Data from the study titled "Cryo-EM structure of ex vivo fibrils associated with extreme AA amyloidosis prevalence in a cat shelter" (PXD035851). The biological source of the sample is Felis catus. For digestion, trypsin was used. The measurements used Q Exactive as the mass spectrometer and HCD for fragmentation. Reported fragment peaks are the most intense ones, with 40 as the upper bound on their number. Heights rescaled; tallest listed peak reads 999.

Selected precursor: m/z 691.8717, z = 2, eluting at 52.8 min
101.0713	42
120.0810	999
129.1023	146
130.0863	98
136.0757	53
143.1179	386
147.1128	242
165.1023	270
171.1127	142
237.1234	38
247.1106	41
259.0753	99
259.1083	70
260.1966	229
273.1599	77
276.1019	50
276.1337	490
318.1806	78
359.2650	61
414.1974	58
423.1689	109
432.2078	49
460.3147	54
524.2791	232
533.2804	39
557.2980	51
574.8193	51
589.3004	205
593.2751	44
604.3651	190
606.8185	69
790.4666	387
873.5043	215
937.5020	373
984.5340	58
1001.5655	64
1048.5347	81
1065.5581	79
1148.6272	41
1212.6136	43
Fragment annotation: 101.0713 [Imm-Q]; 120.0810 [Imm-F]; 129.1023 [y1-H2O]; 130.0863 [y1-NH3]; 143.1179 [a2]; 147.1128 [y1]; 171.1127 [b2]; 247.1106 [int(M(ox)V)]; 260.1966 [y2]; 276.1019 [int(QM(ox))]; 276.1337 [int(FQ)]; 318.1806 [b3]; 359.2650 [y3]; 423.1689 [int(FQM(ox))]; 460.3147 [y4]; 524.2791 [y10-H2O^2+]; 533.2804 [y10^2+]; 574.8193 [y11-CH4SO^2+]; 593.2751 [b5]; 604.3651 [y6]; 606.8185 [y11^2+]; 790.4666 [y8]; 873.5043 [y9-CH4SO]; 937.5020 [y9]; 1001.5655 [y10-CH4SO]; 1048.5347 [y10-NH3]; 1065.5581 [y10]; 1148.6272 [y11-CH4SO]
Call: GIFQM(ox)VSGSTVLK, high
Modifications: oxidation on M5; Calculated mass: 1381.7275 Da; Explained intensity: 82%; Protein match: Complement C1q subcomponent subunit A (C1QA, A0ABI8A7P4); Residues the ladder does not order: G1-I2, V6-S7, G8-S9